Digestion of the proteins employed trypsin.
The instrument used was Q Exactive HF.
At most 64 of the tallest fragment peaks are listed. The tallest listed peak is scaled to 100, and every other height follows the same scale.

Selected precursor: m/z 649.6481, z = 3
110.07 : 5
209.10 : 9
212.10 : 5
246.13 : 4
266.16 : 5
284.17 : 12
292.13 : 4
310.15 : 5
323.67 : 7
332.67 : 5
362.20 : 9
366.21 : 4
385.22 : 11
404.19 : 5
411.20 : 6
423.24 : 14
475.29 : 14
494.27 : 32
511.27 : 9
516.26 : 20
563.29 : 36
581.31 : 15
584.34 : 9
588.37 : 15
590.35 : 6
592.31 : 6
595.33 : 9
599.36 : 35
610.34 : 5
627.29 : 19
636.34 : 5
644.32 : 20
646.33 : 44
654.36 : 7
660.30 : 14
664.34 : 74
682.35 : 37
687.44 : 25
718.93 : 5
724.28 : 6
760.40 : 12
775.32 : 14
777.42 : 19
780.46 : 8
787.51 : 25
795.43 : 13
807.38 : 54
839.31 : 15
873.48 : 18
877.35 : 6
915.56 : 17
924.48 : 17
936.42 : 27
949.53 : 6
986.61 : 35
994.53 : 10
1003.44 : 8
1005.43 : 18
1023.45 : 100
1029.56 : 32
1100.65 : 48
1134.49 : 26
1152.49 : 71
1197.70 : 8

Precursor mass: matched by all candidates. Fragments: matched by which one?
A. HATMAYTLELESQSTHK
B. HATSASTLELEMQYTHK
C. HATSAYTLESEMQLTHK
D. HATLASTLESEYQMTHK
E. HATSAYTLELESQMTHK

Final answer: D, HATLASTLESEYQMTHK. Matched b and y ions stand at 4 for A, 8 for B, 4 for C, 17 for D and 6 for E.

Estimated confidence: very strong
Fragment annotation: y2 at 284.17; y3 at 385.22; y4 at 516.26; y5 at 644.32; y6 at 807.38; y6²⁺ at 404.19; y7 at 936.42; y8 at 1023.45; y9 at 1152.49; b2 at 209.10; b3 at 310.15; b4 at 423.24; b5 at 494.27; b6 at 581.31; b7 at 682.35; b8 at 795.43; b9 at 924.48; y2-H2O at 266.16; y5-NH3 at 627.29; y8-H2O at 1005.43; y9-H2O at 1134.49; b6-H2O at 563.29; b7-H2O at 664.34; b7-H2O²⁺ at 332.67; b8-H2O at 777.42; a7 at 654.36; int YQ at 292.13; Imm-H at 110.07
Apparently also in the isolation window: VPNAQVVILGTGK/2 at m/z 648.39, with y4 at 362.20; y5 at 475.29; y6 at 588.37; y7 at 687.44